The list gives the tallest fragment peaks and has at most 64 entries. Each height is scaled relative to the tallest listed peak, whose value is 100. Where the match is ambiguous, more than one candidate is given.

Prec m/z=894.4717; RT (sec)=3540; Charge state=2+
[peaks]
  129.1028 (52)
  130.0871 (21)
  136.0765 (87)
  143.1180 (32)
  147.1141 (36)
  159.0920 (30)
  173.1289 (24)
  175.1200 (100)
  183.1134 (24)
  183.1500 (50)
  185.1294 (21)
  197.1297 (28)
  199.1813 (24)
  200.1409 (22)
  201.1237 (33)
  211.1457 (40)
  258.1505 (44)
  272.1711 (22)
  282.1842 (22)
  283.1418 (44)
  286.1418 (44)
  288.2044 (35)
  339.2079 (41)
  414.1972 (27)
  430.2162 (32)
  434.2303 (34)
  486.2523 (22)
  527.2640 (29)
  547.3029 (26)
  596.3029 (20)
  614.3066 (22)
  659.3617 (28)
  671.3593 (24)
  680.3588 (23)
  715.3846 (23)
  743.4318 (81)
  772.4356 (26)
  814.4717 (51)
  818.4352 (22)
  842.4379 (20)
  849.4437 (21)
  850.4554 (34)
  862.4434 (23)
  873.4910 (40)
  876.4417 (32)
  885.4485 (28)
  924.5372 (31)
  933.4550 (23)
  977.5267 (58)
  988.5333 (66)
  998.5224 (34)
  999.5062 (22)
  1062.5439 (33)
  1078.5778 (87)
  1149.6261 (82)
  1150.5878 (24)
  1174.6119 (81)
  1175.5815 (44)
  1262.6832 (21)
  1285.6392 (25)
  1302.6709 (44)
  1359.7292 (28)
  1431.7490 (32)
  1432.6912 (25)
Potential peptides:
1. VTK[+27.9949]EQWDTIEELIR (prob. 85%)
PTMs: formylation on K3
Formula: C79H126N20O27
Theoretical neutral mass: 1786.9101 Da
Precursor error: +10.5 ppm
Share of listed intensity explained: 30%
Protein: 2,4-dienoyl-CoA reductase [(3E)-enoyl-CoA-producing], mitochondrial (DECR1, Q16698)
Organism: Homo sapiens
Residues whose order the peaks leave open: V1-T2, K3-E4, T8-I9, E10-L12
Interpreted peaks: 159.0920 W immonium; 173.1289 a2+; 175.1200 y1+; 183.1134 b2-H2O+; 201.1237 b2+; 288.2044 y2+; 339.2079 b3-H2O+; 414.1972 int. K[+27.9949]EQ; 486.2523 b4+; 596.3029 b5-H2O+; 614.3066 b5+; 659.3617 y5+; 873.4910 y7+; 885.4485 precursor-H2O++; 988.5333 y8+; 1174.6119 y9+; 1285.6392 y10-NH3+; 1302.6709 y10+

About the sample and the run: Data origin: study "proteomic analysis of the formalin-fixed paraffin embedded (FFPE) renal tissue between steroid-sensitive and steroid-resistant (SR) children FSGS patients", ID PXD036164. The sample originates from Homo sapiens. The sample: material: kidney biopsy, formalin-fixed paraffin-embedded; clinical group: focal segmental glomerulosclerosis (children). Digestion was done with trypsin. For these measurements the instrument was Q Exactive HF and fragmentation was done by HCD.